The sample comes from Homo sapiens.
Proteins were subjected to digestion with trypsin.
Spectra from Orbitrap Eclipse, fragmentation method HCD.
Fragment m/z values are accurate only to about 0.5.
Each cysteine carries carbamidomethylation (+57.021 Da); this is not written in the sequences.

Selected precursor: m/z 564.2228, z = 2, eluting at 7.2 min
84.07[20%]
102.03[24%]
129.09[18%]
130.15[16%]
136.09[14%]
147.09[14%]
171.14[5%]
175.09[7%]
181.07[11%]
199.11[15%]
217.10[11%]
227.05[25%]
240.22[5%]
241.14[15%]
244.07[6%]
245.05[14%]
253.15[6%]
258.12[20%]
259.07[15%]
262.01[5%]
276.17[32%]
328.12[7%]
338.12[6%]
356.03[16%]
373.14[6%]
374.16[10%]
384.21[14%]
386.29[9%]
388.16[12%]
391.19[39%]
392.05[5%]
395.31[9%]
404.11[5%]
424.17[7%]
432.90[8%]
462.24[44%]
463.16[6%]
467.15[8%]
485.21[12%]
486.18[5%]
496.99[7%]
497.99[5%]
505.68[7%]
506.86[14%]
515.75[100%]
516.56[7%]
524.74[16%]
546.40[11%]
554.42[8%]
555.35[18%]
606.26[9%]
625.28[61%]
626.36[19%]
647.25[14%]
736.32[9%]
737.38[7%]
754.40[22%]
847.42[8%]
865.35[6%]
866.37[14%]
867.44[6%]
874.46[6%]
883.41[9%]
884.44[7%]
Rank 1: EDEEYADEK (confidence 99%)
Modifications: none
Elemental formula: C46H66N10O23
Calculated monoisotopic mass: 1126.4302 Da
Mass error: +0.7 ppm
Explained intensity: 51%
Backbone bonds with an ion: 7 of 8
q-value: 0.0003
Protein match: 17S U2 SnRNP complex component HTATSF1 (HTATSF1, O43719)
Location: 646-654
Species: Homo sapiens
Precursor neutral mass: 1126.431 Da
Interpreted peaks: 625.28 = y5, 462.24 = y4, 391.19 = y3, 276.17 = y2, 227.05 = b2-H2O, 102.03 = a1, 754.40 = y6, 258.12 = y2-H2O, 626.36 = y5 isotope, 129.09 = y1-H2O, 555.35 = parent-H2O^2, 356.03 = b3-H2O, 147.09 = y1, 136.09 = Y immonium, 866.37 = y7-NH3, 245.05 = b2, 485.21 = b4-H2O, 217.10 = a2, 374.16 = b3, 883.41 = y7, 736.32 = y6-H2O, 463.16 = y4 isotope, 373.14 = y3-H2O, 865.35 = y7-H2O, 867.44 = y7-NH3 isotope, 392.05 = y3 isotope